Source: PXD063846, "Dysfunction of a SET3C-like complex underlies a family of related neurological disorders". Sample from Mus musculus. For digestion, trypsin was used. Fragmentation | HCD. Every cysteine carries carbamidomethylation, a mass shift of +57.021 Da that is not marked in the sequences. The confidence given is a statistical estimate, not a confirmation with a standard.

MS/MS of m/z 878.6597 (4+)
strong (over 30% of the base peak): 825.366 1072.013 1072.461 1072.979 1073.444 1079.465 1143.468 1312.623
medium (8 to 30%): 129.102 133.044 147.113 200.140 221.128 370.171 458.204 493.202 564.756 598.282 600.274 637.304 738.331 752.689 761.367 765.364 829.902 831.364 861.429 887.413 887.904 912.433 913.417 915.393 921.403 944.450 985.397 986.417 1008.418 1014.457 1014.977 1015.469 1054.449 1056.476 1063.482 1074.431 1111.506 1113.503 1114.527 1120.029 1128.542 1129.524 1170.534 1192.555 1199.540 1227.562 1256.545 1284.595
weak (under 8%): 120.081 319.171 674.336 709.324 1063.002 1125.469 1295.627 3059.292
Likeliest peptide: TFQGHTNEVNAIKW[+31.9898]DPTGNLLASCSDDM[+15.9949]TLK
Assignment confidence: fairly high
PTMs: dioxidation on W14 and oxidation on M28
Chemical formula: C148H231N41O54S2
Monoisotopic mass: 3510.6031 Da
Mass error: +1.9 ppm
Explained intensity: 58%
Protein: F-box-like/WD repeat-containing protein TBL1XR1 (Tbl1xr1, Q8BHJ5)
Residues: 344-374
Species: Mus musculus
Order not shown by the fragments: T1-E8, K13-W14, P16-G18, A22-S23, D26-L30
Peak assignments:
  120.081 Imm-F
  129.102 y1-H2O
  133.044 Imm-C(cam)
  147.113 y1
  221.128 a2
  370.171 internal PTGN
  458.204 b8^2+
  493.202 y8^2+
  564.756 b10^2+
  600.274 b11^2+
  674.336 y6-CH4SO
  738.331 y6
  752.689 b20^3+
  761.367 y7-CH4SO
  825.366 y7
  829.902 b14^2+
  887.413 b15^2+
  915.393 b8
  921.403 y8-CH4SO
  985.397 y8
  1014.457 b9
  1014.977 b18^2+
  1015.469 b9 13C
  1063.002 b19-H2O^2+
  1063.482 b19-NH3^2+
  1072.013 b19^2+
  1079.465 y10-CH4SO
  1120.029 b20-NH3^2+
  1125.469 y10-H2O
  1128.542 b20^2+
  1143.468 y10
  1192.555 y21^2+
  1199.540 b11
  1256.545 y11
  1312.623 b12